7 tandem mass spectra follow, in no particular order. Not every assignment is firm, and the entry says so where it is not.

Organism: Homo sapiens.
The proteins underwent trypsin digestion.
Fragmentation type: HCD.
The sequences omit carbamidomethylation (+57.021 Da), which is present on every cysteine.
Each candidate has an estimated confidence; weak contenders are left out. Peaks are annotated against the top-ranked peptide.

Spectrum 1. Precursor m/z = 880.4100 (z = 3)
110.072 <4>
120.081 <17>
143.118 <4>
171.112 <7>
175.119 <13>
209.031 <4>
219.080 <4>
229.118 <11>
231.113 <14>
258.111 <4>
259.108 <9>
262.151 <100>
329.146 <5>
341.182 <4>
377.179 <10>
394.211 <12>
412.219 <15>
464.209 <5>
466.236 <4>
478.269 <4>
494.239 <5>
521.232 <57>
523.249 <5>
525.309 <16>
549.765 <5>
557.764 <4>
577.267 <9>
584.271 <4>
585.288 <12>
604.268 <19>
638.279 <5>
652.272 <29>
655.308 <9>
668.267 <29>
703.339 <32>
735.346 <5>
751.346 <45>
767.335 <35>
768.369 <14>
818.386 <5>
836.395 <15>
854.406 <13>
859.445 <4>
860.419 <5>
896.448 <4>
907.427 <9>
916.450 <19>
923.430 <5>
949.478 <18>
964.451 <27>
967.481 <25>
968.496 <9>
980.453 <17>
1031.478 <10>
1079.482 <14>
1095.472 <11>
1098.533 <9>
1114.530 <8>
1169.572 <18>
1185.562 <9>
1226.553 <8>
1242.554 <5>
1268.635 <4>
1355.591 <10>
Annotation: 175.119: y_1 +R, 262.151: y_2 +S, 377.179: y_3 +D, 464.209: y_4 +S, 521.232: y_5 +G, 668.267: y_6 +M[+15.9949], 767.335: y_7 +V, 923.430: y_9 +GV, 980.453: y_10 +G, 1095.472: y_11 +D, 1242.554: y_12 +F, 258.111: b_3 +AGE, 494.239: b_5 +VH, 854.406: b_9, 967.481: b_10 +I, 1098.533: b_11 +M, 549.765: b_11^2, 1169.572: b_12 +A, 585.288: b_12^2, 1268.635: b_13 +V, 604.268: y_6-64, 703.339: y_7-64, 916.450: y_10-64, 1031.478: y_11-64, 577.267: b_6-18, 735.346: b_8-18, 836.395: b_9-18, 949.478: b_10-18, 1079.482: b_22-18^2, 143.118: int. AV-28, 171.112: int. AV, 229.118: int. EV, 329.146: int. DGGV, 110.072: imm. H, 120.081: imm. F
Candidate sequences:
1. AGEVHTGTTIMAVEFDGGVVM[+15.9949]GSDSR, medium
2. AGEVHTGTTIM[+15.9949]AVEFDGGVVMGSDSR, very low
The doubt is over which residue is modified.
Species: Homo sapiens

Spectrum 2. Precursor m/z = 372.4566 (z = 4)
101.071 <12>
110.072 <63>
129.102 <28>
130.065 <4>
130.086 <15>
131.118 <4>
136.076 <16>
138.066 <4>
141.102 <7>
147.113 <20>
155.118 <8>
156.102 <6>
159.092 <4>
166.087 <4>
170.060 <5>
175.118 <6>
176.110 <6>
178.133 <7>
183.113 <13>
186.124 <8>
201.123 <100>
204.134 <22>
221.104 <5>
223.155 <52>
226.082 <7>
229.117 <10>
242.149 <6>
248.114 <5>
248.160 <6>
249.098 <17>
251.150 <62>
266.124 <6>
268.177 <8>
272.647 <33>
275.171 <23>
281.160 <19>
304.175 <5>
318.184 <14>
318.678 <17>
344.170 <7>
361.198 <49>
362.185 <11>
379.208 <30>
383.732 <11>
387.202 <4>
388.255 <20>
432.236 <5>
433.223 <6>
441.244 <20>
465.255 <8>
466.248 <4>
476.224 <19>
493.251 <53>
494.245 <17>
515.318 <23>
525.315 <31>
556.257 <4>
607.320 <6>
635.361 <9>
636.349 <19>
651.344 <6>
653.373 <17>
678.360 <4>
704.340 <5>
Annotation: 147.113: y_1 +K, 204.134: y_2 +G, 275.171: y_3 +A, 388.255: y_4 +L, 525.315: y_5 +H, 653.373: y_6 +Q, 383.732: y_7^2 +I, 441.244: y_8^2 +D, 251.150: b_2 +HI, 379.208: b_3 +Q, 493.251: b_4 +N, 129.102: y_1-18, 130.086: y_1-17, 186.124: y_2-18, 636.349: y_6-17, 318.678: y_6-17^2, 432.236: y_8-18^2, 361.198: b_3-18, 362.185: b_3-17, 476.224: b_4-17, 704.340: b_6-17, 223.155: a_2, 465.255: a_4, 201.123: int. ID-28, 229.117: int. ID, 242.149: int. IQ, 266.124: int. QH, 101.071: imm. Q, 110.072: imm. H
Candidate sequences:
1. HIQNIDIQHLAGK, high
Molecular formula: C65H107N21O19 | Error: -5.3 ppm | Species: Homo sapiens

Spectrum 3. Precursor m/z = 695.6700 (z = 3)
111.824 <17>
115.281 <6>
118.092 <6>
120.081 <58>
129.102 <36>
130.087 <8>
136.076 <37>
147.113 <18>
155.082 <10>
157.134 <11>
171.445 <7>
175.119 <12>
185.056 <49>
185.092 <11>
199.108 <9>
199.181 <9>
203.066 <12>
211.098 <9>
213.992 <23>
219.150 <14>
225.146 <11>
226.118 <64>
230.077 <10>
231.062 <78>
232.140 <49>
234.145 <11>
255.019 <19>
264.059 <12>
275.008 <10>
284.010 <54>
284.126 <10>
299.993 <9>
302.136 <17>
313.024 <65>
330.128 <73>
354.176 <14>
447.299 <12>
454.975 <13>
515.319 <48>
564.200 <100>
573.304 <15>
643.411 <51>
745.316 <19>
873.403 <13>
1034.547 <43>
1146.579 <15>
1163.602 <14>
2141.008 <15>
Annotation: 147.113: y_1 +K, 234.145: y_2 +S, 515.319: y_5 +PAL, 643.411: y_6 +K, 1034.547: y_9 +FED, 231.062: b_2 +DD, 330.128: b_3 +V, 129.102: y_1-18, 130.087: y_1-17, 573.304: y_10-17^2, 203.066: a_2, 302.136: a_3, 354.176: int. PQQ, 745.316: int. PQQFED, 120.081: imm. F, 136.076: imm. Y
Candidate sequences:
1. DDVFGYPQQFEDKPALSK with an M+1 precursor, medium
2. DDVFGYPQQ[+0.9840]FEDKPALSK, very low
The extra dalton could be deamidation or an isotope peak.
Species: Homo sapiens

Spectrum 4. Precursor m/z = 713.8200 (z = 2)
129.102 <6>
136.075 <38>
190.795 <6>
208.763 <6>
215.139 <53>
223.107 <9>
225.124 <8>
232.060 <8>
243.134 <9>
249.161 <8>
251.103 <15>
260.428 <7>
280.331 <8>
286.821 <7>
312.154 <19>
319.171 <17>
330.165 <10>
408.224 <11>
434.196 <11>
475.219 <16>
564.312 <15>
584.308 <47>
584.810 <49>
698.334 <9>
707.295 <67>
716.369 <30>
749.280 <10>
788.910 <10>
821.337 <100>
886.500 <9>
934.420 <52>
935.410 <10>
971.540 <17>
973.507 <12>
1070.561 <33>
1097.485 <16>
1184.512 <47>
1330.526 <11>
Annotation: 319.171: y_3 +SGR, 434.196: y_4 +D, 707.295: y_7 +GSE, 821.337: y_8 +N, 934.420: y_9 +L, 1097.485: y_10 +Y, 1184.512: y_11 +S, 243.134: b_2 +EL, 330.165: b_3 +S, 225.124: b_2-18, 312.154: b_3-18, 475.219: b_4-18, 215.139: a_2, 223.107: int. SY-28, 251.103: int. SY, 136.075: imm. Y
Candidate sequences:
1. ELSYLNGSEDSGR, fairly high
Molecular formula: C58H91N17O25 | Error: -8.2 ppm | Species: Homo sapiens

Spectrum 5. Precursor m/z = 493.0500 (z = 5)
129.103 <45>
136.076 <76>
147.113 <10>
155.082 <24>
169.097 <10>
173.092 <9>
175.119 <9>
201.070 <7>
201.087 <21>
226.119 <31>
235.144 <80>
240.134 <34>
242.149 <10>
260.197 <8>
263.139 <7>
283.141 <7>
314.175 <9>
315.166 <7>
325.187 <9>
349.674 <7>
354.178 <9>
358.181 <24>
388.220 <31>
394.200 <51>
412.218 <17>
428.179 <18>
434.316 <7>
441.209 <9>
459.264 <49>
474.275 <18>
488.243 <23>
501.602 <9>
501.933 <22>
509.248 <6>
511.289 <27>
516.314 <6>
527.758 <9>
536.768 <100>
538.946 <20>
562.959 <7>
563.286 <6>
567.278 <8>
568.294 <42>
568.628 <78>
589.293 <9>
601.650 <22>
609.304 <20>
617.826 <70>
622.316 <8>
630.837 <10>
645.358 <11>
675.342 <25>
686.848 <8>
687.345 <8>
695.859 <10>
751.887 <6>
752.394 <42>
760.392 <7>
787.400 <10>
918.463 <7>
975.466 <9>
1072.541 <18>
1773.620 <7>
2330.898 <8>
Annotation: 147.113: y_1 +K, 388.220: y_4 +PSG, 516.314: y_5 +K, 645.358: y_6 +E, 760.392: y_7 +D, 918.463: y_9 +GT, 975.466: y_10 +G, 488.243: y_10^2, 1072.541: y_11 +P, 536.768: y_11^2, 358.181: y_11^3, 315.166: b_3 +DKA, 412.218: b_4 +P, 511.289: b_5 +V, 129.103: y_1-18, 314.175: y_6-18^2, 527.758: y_11-18^2, 563.286: y_12-18^2, 226.119: b_2-18, 622.316: b_6-17, 686.848: b_14-17^2, 240.134: int. PAA, 283.141: int. APGG, 325.187: int. PVQ, 354.178: int. QPQ, 428.179: int. PGGTD, 441.209: int. PQQS, 609.304: int. PQQSPA, 687.345: b_14-17^2+i
Candidate sequences:
1. DKAPVQPQQSPAAAPGGTDEKPSGK, fairly high
Molecular formula: C104H169N31O38 | Error: -4.4 ppm | Species: Homo sapiens

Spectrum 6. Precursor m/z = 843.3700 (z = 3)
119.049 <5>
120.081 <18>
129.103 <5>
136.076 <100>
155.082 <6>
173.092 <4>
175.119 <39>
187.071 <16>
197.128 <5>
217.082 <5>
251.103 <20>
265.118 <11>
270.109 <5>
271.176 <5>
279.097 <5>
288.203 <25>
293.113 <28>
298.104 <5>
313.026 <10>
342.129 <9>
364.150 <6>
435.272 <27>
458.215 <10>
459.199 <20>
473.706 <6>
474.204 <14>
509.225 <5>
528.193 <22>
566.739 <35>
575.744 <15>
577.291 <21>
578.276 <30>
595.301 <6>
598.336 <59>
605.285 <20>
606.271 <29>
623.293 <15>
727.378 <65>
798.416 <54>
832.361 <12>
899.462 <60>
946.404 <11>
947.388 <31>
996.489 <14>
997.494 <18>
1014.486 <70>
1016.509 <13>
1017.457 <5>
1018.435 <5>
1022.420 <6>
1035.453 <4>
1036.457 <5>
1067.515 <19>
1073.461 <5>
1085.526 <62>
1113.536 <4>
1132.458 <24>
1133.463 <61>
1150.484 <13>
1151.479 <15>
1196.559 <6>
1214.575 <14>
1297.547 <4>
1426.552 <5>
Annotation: 175.119: y_1 +R, 288.203: y_2 +L, 435.272: y_3 +F, 598.336: y_4 +Y, 727.378: y_5 +E, 798.416: y_6 +A, 899.462: y_7 +T, 1014.486: y_8 +D, 1085.526: y_9 +A, 1214.575: y_10 +E, 271.176: y_2-17, 996.489: y_8-18, 1067.515: y_9-18, 1196.559: y_10-18, 459.199: b_4-18, 606.271: b_5-18, 832.361: b_7-18, 947.388: b_8-18, 474.204: b_8-18^2, 1018.435: b_9-18, 1133.463: b_10-18, 1426.552: b_12-17, 197.128: a_2, 155.082: int. TA-18, 173.092: int. TA, 187.071: int. DA, 217.082: int. DT, 251.103: int. DY-28, 265.118: int. YE-28, 279.097: int. DY, 293.113: int. YE, 342.129: int. PED, 364.150: int. YEA, 528.193: int. PEDAD, 120.081: imm. F, 136.076: imm. Y, 997.494: y_8-18+i
Candidate sequences:
1. [-17.0265]-QIDHFPEDADYEADTAEYFLR, high
Molecular formula: C114H154N26O40 | Error: +2.6 ppm | Species: Homo sapiens

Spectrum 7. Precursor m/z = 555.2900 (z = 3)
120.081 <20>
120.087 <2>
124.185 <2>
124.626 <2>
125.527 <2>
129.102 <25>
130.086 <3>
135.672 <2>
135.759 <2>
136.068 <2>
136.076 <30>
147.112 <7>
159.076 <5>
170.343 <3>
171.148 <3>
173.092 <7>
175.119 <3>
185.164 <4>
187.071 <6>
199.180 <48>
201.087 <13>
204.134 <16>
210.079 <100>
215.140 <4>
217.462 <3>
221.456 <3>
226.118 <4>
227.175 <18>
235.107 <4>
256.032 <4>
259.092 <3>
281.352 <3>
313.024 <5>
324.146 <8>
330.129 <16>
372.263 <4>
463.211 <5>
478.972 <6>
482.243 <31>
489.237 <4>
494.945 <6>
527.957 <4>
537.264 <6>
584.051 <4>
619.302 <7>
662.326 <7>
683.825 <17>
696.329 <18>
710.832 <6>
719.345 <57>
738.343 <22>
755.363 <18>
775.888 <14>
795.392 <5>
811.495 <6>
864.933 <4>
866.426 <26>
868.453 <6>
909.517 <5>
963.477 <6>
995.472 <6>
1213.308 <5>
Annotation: 147.112: y_1 +K, 204.134: y_2 +G, 463.211: y_5 +GSD, 738.343: y_7 +FQ, 866.426: y_8 +K, 995.472: y_9 +E, 619.302: y_11^2 +EI, 683.825: y_12^2 +E, 719.345: y_13^2 +A, 775.888: y_14^2 +L, 227.175: b_2 +LL, 129.102: y_1-18, 130.086: y_1-17, 489.237: y_9-18^2, 710.832: y_13-17^2, 199.180: a_2, 173.092: int. AE-28, 201.087: int. AE, 259.092: int. EE, 330.129: int. AEE, 120.081: imm. F
Candidate sequences:
1. LLAEEIEKFQGSDGK, high
Molecular formula: C73H118N18O26 | Error: +1.0 ppm | Species: Homo sapiens